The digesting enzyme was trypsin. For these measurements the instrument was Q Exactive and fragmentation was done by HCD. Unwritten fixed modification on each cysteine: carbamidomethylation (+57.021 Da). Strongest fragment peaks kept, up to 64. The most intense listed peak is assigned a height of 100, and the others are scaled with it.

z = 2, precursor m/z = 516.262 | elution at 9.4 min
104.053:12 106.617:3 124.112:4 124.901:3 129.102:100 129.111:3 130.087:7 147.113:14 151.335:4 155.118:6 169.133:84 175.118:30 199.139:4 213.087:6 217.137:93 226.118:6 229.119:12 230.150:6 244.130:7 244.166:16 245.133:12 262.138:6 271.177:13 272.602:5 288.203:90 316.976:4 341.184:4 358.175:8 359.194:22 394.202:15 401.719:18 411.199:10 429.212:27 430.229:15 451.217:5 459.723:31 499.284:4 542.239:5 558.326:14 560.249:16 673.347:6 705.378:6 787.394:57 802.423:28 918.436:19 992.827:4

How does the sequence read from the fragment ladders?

The precursor has m/z 516.262 and charge 2+, which gives a neutral mass of 1030.509 Da.

y series, reading in from the C-terminus, initial value water plus a proton (19.018):
y1 147.113: +128.095 = K
y2 262.138: +115.025 = D
y3 359.194: +97.056 = P
y4 430.229: +71.035 = A
y5 558.326: +128.097 = K
y? 787.394: +229.068 = a mass that would fit D + N
y? 918.436: +131.042 = M
Delta (MH+ - last y): 113.08 = L/I

Together the steps give LM[gap 229.068]KAPDK, with each open stretch written as its mass. Leu and Ile weigh the same, so both are written L.

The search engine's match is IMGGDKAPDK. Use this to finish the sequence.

GGD accounts for the 229.068 gap (calc. 229.070).
The whole peptide comes to 1030.512 Da, against 1030.509 measured.

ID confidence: 0.99
Peak identities:
- Imm-M, 104.053
- y1-H2O, 129.102
- y1-NH3, 130.087
- y1, 147.113
- a2, 217.137
- y2-H2O, 244.130
- b2, 245.133
- y2, 262.138
- y3-H2O, 341.184
- GGDK internal, 358.175
- y3, 359.194
- y8^2+, 394.202
- y4, 430.229
- y9^2+, 459.723
- y5, 558.326
- y8, 787.394
- y9, 918.436